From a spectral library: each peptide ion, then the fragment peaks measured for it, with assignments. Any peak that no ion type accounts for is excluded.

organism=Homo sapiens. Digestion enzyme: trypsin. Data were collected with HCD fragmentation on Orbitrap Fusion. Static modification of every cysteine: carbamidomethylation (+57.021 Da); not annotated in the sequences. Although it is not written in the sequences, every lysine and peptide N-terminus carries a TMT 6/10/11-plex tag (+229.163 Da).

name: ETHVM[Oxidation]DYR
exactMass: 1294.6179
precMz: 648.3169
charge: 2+
peaks:
- [110.071, 2, "immonium H"]
- [136.076, 1, "immonium Y"]
- [158.092, 1, "y1-NH3"]
- [175.119, 7, "y1"]
- [230.170, 6, "cleaved tag"]
- [321.156, 3, "y2-NH3"]
- [331.218, 1, "a1"]
- [338.182, 71, "y2"]
- [348.698, 1, "b4++"]
- [359.212, 6, "b1"]
- [460.260, 4, "b2"]
- [479.729, 3, "b6++"]
- [536.247, 1, "y4-CH4SO"]
- [569.325, 4, "a3"]
- [597.320, 8, "b3"]
- [616.317, 100, "precursor-CH4SO++"]
- [639.310, 2, "precursor-H2O++"]
- [639.810, 3, "precursor-H2O++ 13C"]
- [668.393, 11, "a4"]
- [696.390, 6, "b4"]
- [772.377, 2, "y6-CH4SO"]
- [779.422, 2, "b5-CH4SO"]
- [873.422, 3, "y7-CH4SO"]
- [894.452, 41, "b6-CH4SO"]
- [937.423, 2, "y7"]
- [958.450, 12, "b6"]
Conf.: 99%

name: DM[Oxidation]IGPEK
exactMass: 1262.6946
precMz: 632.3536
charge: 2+
peaks:
- [230.170, 12, "cleaved tag"]
- [317.201, 2, "a1"]
- [345.197, 5, "b1"]
- [376.275, 6, "y1"]
- [428.235, 2, "b2-CH4SO"]
- [487.307, 5, "y2-H2O"]
- [492.232, 2, "b2"]
- [541.318, 3, "b3-CH4SO"]
- [598.342, 2, "b4-CH4SO"]
- [600.355, 100, "precursor-CH4SO++"]
- [602.370, 4, "y3"]
- [605.316, 3, "b3"]
- [623.349, 2, "precursor-H2O++"]
- [659.393, 9, "y4"]
- [662.334, 1, "b4"]
- [772.482, 3, "y5"]
- [824.436, 2, "b6-CH4SO"]
- [919.511, 2, "y6"]
Conf.: 99%

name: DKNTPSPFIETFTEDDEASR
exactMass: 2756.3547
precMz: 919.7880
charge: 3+
peaks:
- [175.119, 11, "y1"]
- [217.133, 9, "internal-PF-CO"]
- [230.170, 18, "cleaved tag"]
- [245.128, 15, "internal-PF"]
- [333.187, 9, "y3"]
- [345.197, 11, "b1"]
- [408.753, 6, "b3++"]
- [450.272, 7, "b4-H2O++"]
- [459.276, 37, "b4++"]
- [462.231, 30, "y4"]
- [542.315, 12, "b6-H2O++"]
- [551.319, 72, "b6++"]
- [577.258, 29, "y5"]
- [599.848, 6, "b7++"]
- [664.870, 6, "b8-NH3++"]
- [673.380, 100, "b8++"]
- [692.286, 16, "y6"]
- [729.922, 43, "b9++"]
- [794.444, 54, "b10++"]
- [816.497, 9, "b3"]
- [821.329, 21, "y7"]
- [835.962, 21, "b11-H2O++"]
- [844.967, 16, "b11++"]
- [889.552, 9, "a4"]
- [909.498, 7, "b12-H2O++"]
- [913.788, 28, "precursor-H2O+++"]
- [917.549, 21, "b4"]
- [922.375, 49, "y8"]
- [1069.443, 42, "y9"]
- [1073.637, 12, "a6"]
- [1101.632, 26, "b6"]
- [1148.570, 6, "b16++"]
- [1170.490, 61, "y10"]
- [1281.521, 13, "y11-H2O"]
- [1299.533, 68, "y11"]
- [1345.760, 7, "b8"]
- [1412.615, 32, "y12"]
- [1559.688, 12, "y13"]
- [1656.739, 21, "y14"]
- [1743.764, 6, "y15"]
- [1840.828, 11, "y16"]
Conf.: 99%

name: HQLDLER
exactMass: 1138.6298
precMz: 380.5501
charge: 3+
peaks:
- [101.071, 21, "immonium Q"]
- [102.055, 5, "immonium E"]
- [110.071, 43, "immonium H"]
- [112.087, 6, "immonium R-NH3"]
- [158.092, 10, "y1-NH3"]
- [175.119, 58, "y1"]
- [184.118, 27, "b1++"]
- [201.123, 14, "internal-LD-CO"]
- [215.139, 4, "internal-LE-CO"]
- [225.124, 4, "internal-LE-H2O"]
- [229.118, 9, "internal-LD"]
- [230.170, 75, "cleaved tag"]
- [243.133, 5, "internal-LE"]
- [248.147, 19, "b2++"]
- [287.135, 13, "y2-NH3"]
- [304.161, 19, "y2"]
- [339.234, 29, "a1"]
- [353.690, 12, "b4-NH3++"]
- [362.203, 5, "b4++"]
- [367.229, 100, "b1"]
- [374.875, 7, "precursor-NH3+++"]
- [378.206, 5, "y6-H2O++"]
- [400.216, 3, "y3-NH3"]
- [417.246, 56, "y3"]
- [467.292, 5, "a2"]
- [495.288, 29, "b2"]
- [515.244, 5, "y4-NH3"]
- [532.272, 67, "y4"]
- [645.357, 19, "y5"]
- [706.371, 5, "b4-NH3"]
- [723.400, 4, "b4"]
- [756.389, 9, "y6-NH3"]
Conf.: 99%

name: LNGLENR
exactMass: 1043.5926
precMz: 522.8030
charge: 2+
peaks:
- [102.055, 15, "immonium E"]
- [112.087, 10, "immonium R-NH3"]
- [158.092, 15, "y1-NH3"]
- [175.119, 67, "y1"]
- [230.170, 71, "cleaved tag"]
- [272.135, 28, "y2-NH3"]
- [289.162, 94, "y2"]
- [315.259, 17, "a1"]
- [343.254, 26, "b1"]
- [457.299, 12, "b2"]
- [513.799, 15, "precursor-H2O++"]
- [514.323, 19, "b3"]
- [588.312, 14, "y5"]
- [599.409, 19, "a4"]
- [627.403, 54, "b4"]
- [685.323, 8, "y6-NH3"]
- [702.353, 35, "y6"]
- [728.451, 18, "a5"]
- [756.446, 100, "b5"]
- [870.492, 20, "b6"]
Conf.: 99%

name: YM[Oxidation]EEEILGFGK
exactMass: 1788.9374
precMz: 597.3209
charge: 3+
peaks:
- [102.055, 8, "immonium E"]
- [120.081, 18, "immonium F"]
- [136.076, 3, "immonium Y"]
- [230.170, 14, "cleaved tag"]
- [241.082, 3, "internal-EE-H2O"]
- [259.092, 3, "internal-EE"]
- [290.686, 5, "y3++"]
- [376.276, 16, "y1"]
- [433.297, 59, "y2"]
- [540.269, 9, "b2"]
- [580.366, 30, "y3"]
- [637.387, 100, "y4"]
- [669.312, 12, "b3"]
- [734.356, 4, "b4-CH4SO"]
- [750.472, 20, "y5"]
- [798.355, 17, "b4"]
- [863.397, 17, "b5-CH4SO"]
- [899.403, 7, "a5"]
- [927.398, 87, "b5"]
- [976.483, 9, "b6-CH4SO"]
- [1012.487, 5, "a6"]
- [1040.482, 41, "b6"]
- [1210.587, 5, "b8"]
Conf.: 99%